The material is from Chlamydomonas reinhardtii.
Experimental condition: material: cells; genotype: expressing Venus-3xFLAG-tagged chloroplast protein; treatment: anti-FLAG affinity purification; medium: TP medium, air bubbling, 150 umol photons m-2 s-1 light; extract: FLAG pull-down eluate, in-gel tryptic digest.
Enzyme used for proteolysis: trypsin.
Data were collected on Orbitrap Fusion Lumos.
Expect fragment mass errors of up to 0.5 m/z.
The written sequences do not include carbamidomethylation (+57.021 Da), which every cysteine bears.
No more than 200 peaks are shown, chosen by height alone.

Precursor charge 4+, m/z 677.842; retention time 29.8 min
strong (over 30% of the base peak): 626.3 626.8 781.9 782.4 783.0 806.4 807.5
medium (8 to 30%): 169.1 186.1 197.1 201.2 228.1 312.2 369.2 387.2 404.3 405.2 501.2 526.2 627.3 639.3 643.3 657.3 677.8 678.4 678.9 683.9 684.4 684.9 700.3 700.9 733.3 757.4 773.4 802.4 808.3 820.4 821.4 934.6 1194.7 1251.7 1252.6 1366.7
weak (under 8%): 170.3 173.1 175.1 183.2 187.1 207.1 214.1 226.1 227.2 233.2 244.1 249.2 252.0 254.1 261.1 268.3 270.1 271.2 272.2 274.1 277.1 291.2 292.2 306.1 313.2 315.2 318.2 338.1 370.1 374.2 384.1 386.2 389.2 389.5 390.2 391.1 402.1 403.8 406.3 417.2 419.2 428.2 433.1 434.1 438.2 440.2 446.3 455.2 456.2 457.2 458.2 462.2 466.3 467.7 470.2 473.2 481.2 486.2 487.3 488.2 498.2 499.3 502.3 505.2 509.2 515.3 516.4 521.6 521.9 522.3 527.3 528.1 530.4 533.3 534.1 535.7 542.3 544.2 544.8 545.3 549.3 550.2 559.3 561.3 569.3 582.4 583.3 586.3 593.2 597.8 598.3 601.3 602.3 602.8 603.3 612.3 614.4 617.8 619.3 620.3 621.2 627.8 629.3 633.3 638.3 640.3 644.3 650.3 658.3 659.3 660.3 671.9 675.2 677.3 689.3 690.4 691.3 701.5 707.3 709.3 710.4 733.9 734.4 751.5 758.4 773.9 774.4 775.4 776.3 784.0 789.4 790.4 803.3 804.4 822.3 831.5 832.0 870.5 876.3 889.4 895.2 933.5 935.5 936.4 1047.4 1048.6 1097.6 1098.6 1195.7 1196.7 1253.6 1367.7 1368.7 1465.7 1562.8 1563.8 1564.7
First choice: LSADQAAYINVPVDGPYKPAHYRY
How sure: almost certain
Other candidates: none
Calculated monoisotopic mass: 2707.3395 Da
Intensity explained: 35%
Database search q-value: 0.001
Order taken from the database: L1-S2, A3-D4, P16-Y17, R23-Y24
Ion assignments: y6 = 806.4, y13^2 = 781.9, y6 13C = 807.5, y10^2 = 626.3, y11^2 = 683.9, b8 = 820.4, y10 = 1251.7, b7 = 657.3, y12^2 = 733.3, y7 = 934.6, b8 13C = 821.4, y10 13C = 1252.6, b8-H2O = 802.4, b7-H2O = 639.3, y3 = 501.2, y11 = 1366.7, b4-H2O = 369.2, y9 = 1194.7, b4 = 387.2, b2 = 201.2, y7 13C = 935.5, y11 13C = 1367.7, y9 13C = 1195.7, y5 = 709.3, y13 13C = 1563.8, y4 = 638.3, b6 = 586.3, b9 = 933.5, y13 = 1562.8, b7 13C = 658.3, a2 = 173.1, y3 13C = 502.3, b5 = 515.3, y2 = 338.1, b10 = 1047.4, y12 = 1465.7, y5 13C = 710.4